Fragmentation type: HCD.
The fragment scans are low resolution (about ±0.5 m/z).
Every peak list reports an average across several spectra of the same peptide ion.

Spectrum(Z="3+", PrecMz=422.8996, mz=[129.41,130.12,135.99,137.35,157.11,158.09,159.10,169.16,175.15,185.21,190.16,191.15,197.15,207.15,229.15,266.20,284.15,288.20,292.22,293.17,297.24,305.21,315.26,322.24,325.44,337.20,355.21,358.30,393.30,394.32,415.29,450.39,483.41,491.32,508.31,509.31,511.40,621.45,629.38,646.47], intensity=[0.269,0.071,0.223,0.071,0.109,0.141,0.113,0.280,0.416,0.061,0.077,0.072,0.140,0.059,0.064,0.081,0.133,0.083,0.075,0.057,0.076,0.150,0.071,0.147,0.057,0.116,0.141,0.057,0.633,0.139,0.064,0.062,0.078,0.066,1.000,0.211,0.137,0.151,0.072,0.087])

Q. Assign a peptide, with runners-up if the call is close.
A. YKPVSAIDAFR
Confidence: 99%

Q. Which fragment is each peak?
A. y4 at 508.31 | y3 at 393.30 | y1 at 175.15 | y4+i at 509.31 | y5 at 621.45 | y2-NH3 at 305.21 | y2 at 322.24 | y3²⁺ at 197.15 | y3+i at 394.32 | y1-H2O at 157.11 | b6 at 646.47 | b5²⁺ at 288.20 | b2 at 292.22 | b6-NH3 at 629.38 | y4-NH3 at 491.32

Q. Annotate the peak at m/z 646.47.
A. Ion b6 is the peak at m/z 646.47: the first 6 residues (YKPVSA), charge 1+.

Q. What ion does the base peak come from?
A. The peak at m/z 508.31 belongs to y4, i.e. the last 4 residues (DAFR), charge 1+.

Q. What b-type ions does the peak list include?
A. b2, b5 and b6.